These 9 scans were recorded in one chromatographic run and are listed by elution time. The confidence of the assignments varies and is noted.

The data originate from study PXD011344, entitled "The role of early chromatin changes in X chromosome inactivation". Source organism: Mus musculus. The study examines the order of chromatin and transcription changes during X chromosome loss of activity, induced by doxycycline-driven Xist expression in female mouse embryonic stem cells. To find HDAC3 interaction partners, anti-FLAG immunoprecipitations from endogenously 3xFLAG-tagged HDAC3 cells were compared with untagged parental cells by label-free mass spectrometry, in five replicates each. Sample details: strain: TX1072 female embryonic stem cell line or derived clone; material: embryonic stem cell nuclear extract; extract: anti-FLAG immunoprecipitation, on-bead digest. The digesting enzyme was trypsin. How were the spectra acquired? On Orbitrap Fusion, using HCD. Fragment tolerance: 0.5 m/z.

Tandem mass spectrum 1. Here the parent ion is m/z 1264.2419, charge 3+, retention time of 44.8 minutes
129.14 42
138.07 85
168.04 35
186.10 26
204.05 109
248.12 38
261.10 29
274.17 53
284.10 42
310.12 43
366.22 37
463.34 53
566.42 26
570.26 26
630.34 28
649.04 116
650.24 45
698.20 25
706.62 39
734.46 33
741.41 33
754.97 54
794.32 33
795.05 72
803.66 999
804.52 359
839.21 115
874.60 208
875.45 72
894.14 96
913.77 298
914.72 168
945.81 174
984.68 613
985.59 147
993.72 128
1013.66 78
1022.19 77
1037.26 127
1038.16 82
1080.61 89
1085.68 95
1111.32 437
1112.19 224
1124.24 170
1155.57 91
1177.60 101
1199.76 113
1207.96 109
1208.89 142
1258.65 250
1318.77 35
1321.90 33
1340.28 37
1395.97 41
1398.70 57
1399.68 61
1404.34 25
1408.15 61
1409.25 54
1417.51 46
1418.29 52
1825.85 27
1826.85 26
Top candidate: MESGYESSERNSSSPVSLDAAPPDSVNVYRDQSTK via the M+1 peak
Probability correct: 60%
Annotated peaks: 129.14 y1-H2O, 168.04 y3++, 248.12 y2, 261.10 b2, 463.34 y4, 649.04 y11++, 706.62 y12++, 734.46 y6, 754.97 y13++, 803.66 y14++, 839.21 y15++, 874.60 y16++, 1022.19 b19++, 1177.60 y33+++, 1207.96 y23-H2O++, 1395.97 y26++

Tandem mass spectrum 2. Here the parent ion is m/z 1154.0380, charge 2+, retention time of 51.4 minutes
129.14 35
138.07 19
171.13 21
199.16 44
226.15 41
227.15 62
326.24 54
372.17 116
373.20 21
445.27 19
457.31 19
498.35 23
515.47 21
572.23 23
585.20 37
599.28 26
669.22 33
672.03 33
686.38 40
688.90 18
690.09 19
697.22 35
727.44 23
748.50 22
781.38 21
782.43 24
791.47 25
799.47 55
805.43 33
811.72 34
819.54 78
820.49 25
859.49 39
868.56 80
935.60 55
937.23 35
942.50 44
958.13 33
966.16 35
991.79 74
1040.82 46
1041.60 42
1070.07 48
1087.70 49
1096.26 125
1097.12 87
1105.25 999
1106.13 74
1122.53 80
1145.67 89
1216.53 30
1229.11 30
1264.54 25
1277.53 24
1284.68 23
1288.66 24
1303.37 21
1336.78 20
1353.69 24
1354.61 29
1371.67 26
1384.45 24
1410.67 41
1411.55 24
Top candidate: LIVMDNLGPEQERDTGS(ph)PQK
Probability correct: 95%
Next best: LIVMDNLGPEQERDT(ph)GSPQK, probability 5%
Cleavages seen: 9 of 19
Annotated peaks (first sequence): 129.14 y1-H2O, 199.16 a2, 227.15 b2, 326.24 b3, 372.17 y3, 373.20 y3 isotope, 457.31 b4, 498.35 y5-H3PO4, 572.23 b5, 599.28 y6-H3PO4, 686.38 b6, 697.22 y6, 781.38 b7-H2O, 782.43 b7-NH3, 799.47 b7, 819.54 y15-H3PO4++, 868.56 y15++, 935.60 b9-H2O, 942.50 y17-H3PO4++, 1105.25 p-H3PO4++, 1353.69 y12-H3PO4, 1354.61 y11, 1410.67 y13-H3PO4, 1411.55 y13-H3PO4 isotope

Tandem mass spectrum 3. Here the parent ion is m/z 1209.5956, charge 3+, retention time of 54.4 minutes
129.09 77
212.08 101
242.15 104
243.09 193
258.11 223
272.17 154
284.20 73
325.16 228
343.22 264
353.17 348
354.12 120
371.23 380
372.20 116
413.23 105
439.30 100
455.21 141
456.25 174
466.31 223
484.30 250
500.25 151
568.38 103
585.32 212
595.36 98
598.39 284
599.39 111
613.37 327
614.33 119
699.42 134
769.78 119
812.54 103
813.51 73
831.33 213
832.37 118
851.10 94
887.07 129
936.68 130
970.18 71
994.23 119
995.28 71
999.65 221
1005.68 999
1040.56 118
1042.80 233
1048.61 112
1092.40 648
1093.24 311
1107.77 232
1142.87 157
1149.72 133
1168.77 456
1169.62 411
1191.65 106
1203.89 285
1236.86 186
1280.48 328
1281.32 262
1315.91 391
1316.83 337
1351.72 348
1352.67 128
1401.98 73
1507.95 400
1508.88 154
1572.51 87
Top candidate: EAGLLEPN(deam)TAASSSDPVDVSKEEGSDEVLTPTKPR
Probability correct: 30%
Next best: EAGLLEPNTAASSSDPVDVSKEEGSDEVLTPTKPR via the M+1 peak, probability 20%
Annotated peaks (first sequence): 258.11 b3, 272.17 y2, 343.22 a4, 353.17 b4-H2O, 354.12 b4-H2O isotope, 371.23 b4, 372.20 b4 isotope, 413.23 b8++, 456.25 a5 or y8++, 466.31 b5-H2O, 484.30 b5, 585.32 a6, 595.36 b6-H2O, 598.39 y5, 599.39 y5 isotope, 613.37 b6, 614.33 b6 isotope, 699.42 y6, 812.54 y7, 887.07 y16++, 936.68 y17++, 994.23 y18++, 1005.68 y29+++, 1040.56 y9 or a11, 1048.61 y30+++, 1092.40 y20++, 1142.87 y33+++, 1149.72 y21++, 1203.89 p-H2O+++, 1236.86 y23++ or b25++, 1280.48 y24++, 1315.91 y25++, 1401.98 y27++, 1507.95 y29++, 1572.51 y30++

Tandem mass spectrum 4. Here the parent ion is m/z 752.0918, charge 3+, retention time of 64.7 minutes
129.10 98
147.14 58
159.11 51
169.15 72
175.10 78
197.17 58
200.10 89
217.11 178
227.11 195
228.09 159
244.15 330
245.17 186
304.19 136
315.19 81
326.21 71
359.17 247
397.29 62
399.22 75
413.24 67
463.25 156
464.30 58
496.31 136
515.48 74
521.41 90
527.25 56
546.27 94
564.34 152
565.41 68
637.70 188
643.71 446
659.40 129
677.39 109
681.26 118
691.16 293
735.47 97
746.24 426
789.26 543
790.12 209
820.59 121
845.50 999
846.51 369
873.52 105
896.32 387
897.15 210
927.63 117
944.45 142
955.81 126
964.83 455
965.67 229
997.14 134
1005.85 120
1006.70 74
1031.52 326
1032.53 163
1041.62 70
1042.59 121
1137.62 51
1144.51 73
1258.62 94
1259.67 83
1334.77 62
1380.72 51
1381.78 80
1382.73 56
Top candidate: (carb)-AIVHTLPVPLEPARETATAPK
Probability correct: 75%
Annotated peaks: 129.10 y1-H2O, 147.14 y1, 200.10 a2, 227.11 y2-NH3, 244.15 y2, 315.19 y3, 359.17 y7++, 399.22 y4-NH3, 521.41 y10++, 564.34 y16+++, 643.71 y18+++, 691.16 y13++ or b13++, 746.24 p-H2O+++, 789.26 y15++, 845.50 y16++, 873.52 y8, 896.32 y17++, 944.45 y9, 964.83 y18++, 997.14 b19-H2O++, 1005.85 b19++ or y19-NH3++, 1041.62 y10, 1380.72 y13, 1381.78 b13, 1382.73 b13 isotope

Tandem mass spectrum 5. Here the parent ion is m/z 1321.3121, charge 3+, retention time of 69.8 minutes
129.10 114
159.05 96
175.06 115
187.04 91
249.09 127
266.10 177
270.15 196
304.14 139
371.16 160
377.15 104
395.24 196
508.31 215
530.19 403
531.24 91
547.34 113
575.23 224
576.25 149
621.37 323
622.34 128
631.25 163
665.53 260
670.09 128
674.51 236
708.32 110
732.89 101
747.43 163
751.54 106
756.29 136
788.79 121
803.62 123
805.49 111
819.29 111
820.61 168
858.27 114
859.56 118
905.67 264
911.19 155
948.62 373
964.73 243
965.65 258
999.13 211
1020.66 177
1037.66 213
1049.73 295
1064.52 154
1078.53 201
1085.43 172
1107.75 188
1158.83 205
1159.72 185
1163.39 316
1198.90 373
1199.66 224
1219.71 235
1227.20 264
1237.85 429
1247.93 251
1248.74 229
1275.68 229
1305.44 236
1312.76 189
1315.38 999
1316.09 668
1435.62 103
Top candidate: HQELLSQQQNFIVATQSAQSFLDQHSHNLTPEER via the M+1 peak
Probability correct: 35%
Next best: HQELLSQQQNFIVATQSAQSFLDQ(deam)HSHNLTPEER, probability 10%; HQELLSQQQNFIVATQSAQ(deam)SFLDQHSHNLTPEER, probability 10%; HQELLSQQQNFIVATQ(deam)SAQSFLDQHSHNLTPEER, probability 5%
Annotated peaks (first sequence): 175.06 y1, 249.09 b2-NH3, 266.10 b2, 304.14 y2, 377.15 b3-H2O, 395.24 b3, 508.31 b4, 530.19 y4, 531.24 y4 isotope, 621.37 b5, 622.34 b5 isotope, 631.25 y5, 674.51 y11++, 708.32 b6, 819.29 b14++ or b7-NH3, 858.27 y7, 905.67 y15++, 964.73 b8, 1064.52 y9-H2O or a9, 1085.43 y28+++, 1163.39 y20++, 1198.90 y21++, 1219.71 y10, 1275.68 y33+++, 1315.38 p-H2O+++, 1435.62 y25++

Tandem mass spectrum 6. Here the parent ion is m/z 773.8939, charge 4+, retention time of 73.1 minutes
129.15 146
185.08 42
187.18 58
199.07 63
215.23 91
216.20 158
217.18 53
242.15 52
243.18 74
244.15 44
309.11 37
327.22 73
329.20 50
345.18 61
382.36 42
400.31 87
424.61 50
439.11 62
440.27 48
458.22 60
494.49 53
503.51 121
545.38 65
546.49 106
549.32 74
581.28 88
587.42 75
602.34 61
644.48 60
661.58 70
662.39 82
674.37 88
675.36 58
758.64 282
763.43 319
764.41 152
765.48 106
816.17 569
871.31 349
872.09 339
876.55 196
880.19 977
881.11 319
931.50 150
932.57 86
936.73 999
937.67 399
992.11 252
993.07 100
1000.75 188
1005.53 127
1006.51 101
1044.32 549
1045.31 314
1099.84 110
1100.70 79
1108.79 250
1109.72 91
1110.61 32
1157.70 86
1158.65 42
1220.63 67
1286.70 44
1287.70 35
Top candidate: LTKDFSALESQLQDTQELLQEENRQK via the M+1 peak
Probability correct: 60%
Next best: LTKDFSALESQLQDTQELLQEEN(deam)RQK, probability 10%; LTKDFSALESQLQDTQELLQEENRQ(deam)K, probability 5%; LTKDFSALESQLQDTQELLQ(deam)EENRQK, probability 5%
Annotated peaks (first sequence): 129.15 y1-H2O, 187.18 a2, 215.23 b2, 216.20 y3++, 382.36 b7++, 458.22 b4, 503.51 b9++, 545.38 y4, 587.42 b5-H2O, 674.37 y5, 758.64 y12++, 763.43 b7, 764.41 b7 isotope, 816.17 y13++, 876.55 b8, 880.19 y14++, 931.50 y7, 932.57 y7 isotope, 936.73 y15++, 1000.75 y16++, 1005.53 b9, 1006.51 b9 isotope, 1044.32 y17++, 1108.79 y18++, 1157.70 y9, 1158.65 y9 isotope, 1220.63 b11, 1286.70 y10, 1287.70 y10 isotope

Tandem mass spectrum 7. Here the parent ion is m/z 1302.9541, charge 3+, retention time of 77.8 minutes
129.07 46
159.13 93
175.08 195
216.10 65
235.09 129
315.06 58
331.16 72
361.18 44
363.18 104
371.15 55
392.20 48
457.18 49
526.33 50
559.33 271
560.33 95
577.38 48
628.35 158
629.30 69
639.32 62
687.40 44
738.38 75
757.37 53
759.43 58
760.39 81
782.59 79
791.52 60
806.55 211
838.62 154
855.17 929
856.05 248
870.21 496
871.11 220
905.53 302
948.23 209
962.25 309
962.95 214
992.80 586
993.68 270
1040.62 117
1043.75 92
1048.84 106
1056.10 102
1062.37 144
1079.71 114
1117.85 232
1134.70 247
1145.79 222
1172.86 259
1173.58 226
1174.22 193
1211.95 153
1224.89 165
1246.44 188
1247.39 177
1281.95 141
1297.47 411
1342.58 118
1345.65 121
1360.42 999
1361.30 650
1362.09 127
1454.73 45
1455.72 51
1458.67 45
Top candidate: ASDDWWEGRHN(deam)GIDGLIPHQYIVVQDTEDGVVER
Probability correct: 30%
Next best: ASDDWWEGRHNGIDGLIPHQ(deam)YIVVQDTEDGVVER, probability 15%; ASDDWWEGRHNGIDGLIPHQYIVVQDTEDGVVER via the M+1 peak, probability 15%
Annotated peaks (first sequence): 175.08 y1, 361.18 a4, 371.15 b4-H2O, 559.33 y5, 560.33 y5 isotope, 855.17 b22+++, 962.25 b17++, 992.80 y17++, 1048.84 y18++, 1079.71 b19++, 1173.58 y30+++, 1211.95 y31+++, 1224.89 b21++, 1246.44 y11, 1247.39 y11 isotope, 1281.95 b22++, 1345.65 y12, 1458.67 y13

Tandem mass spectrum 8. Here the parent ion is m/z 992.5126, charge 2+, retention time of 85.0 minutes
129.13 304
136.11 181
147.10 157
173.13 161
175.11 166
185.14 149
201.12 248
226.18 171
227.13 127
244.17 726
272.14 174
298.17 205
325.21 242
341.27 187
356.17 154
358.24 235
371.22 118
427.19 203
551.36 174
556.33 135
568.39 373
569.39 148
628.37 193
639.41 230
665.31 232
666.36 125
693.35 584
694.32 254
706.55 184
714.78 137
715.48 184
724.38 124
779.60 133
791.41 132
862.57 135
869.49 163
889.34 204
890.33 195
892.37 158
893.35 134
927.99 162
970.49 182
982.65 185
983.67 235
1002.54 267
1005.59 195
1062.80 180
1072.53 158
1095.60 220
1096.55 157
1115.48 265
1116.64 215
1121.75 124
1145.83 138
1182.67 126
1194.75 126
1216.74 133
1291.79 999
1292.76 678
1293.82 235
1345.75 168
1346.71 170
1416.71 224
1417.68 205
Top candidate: VAPE(-h2o)EHPM(ox)LLTEAPLNPK
Probability correct: 40%
Next best: VAPEE(-h2o)HPM(ox)LLTEAPLNPK, probability 40%
Annotated peaks (first sequence): 129.13 y1-H2O, 147.10 y1, 226.18 y2-H2O, 244.17 y2, 358.24 y3, 551.36 y5-NH3, 568.39 y5, 569.39 y5 isotope, 639.41 y6, 724.38 b7-H2O, 869.49 y8, 889.34 b8, 982.65 y9, 983.67 p-H2O++, 1002.54 b9, 1095.60 y10, 1096.55 y10 isotope, 1115.48 b10, 1116.64 b10 isotope, 1216.74 b11, 1345.75 b12, 1346.71 b12 isotope, 1416.71 b13, 1417.68 b13 isotope

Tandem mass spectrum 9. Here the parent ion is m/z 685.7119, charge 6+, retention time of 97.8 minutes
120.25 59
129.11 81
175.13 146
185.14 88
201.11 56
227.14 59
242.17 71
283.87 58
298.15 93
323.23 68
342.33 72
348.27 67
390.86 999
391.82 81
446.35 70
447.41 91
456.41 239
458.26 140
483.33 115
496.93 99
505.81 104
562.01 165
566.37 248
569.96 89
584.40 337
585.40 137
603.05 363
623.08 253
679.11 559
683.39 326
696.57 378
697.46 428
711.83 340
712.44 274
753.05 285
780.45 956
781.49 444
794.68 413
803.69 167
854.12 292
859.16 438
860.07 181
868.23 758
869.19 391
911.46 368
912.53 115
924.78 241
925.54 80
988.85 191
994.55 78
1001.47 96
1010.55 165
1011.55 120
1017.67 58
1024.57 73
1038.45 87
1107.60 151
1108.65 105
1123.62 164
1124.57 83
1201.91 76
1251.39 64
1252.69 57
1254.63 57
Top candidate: NRLVTLPEAIHFLTEIQVLDVRENPSLVMPPKPADR via the M+1 peak
Probability correct: 30%
Next best: NRLVTLPEAIHFLTEIQVLDVR(cit)ENPSLVMPPKPADR, probability 25%; NRLVTLPEAIHFLTEIQ(deam)VLDVRENPSLVMPPKPADR, probability 15%; NRLVTLPEAIHFLTEIQVLDVREN(deam)PSLVMPPKPADR, probability 15%
Annotated peaks (first sequence): 120.25 imm. F, 175.13 y1, 242.17 b4++, 342.33 y6++, 390.86 y7++, 456.41 y8++, 458.26 y4, 483.33 b4, 505.81 y9++, 566.37 b5-H2O, 584.40 b5, 585.40 b5 isotope, 623.08 b11++, 679.11 y18+++, 683.39 y6, 696.57 b12++, 697.46 b6, 711.83 y19+++ or y13++, 753.05 b13++, 780.45 y7, 781.49 y7 isotope, 803.69 b14++, 854.12 y15++, 868.23 b15++, 911.46 y8, 912.53 y8 isotope, 924.78 b16++, 988.85 b17++, 994.55 b9, 1001.47 y26+++, 1010.55 y9, 1011.55 y9 isotope, 1017.67 y18++, 1038.45 b18++, 1107.60 b10, 1108.65 b10 isotope, 1123.62 y10, 1124.57 y10 isotope, 1201.91 b21++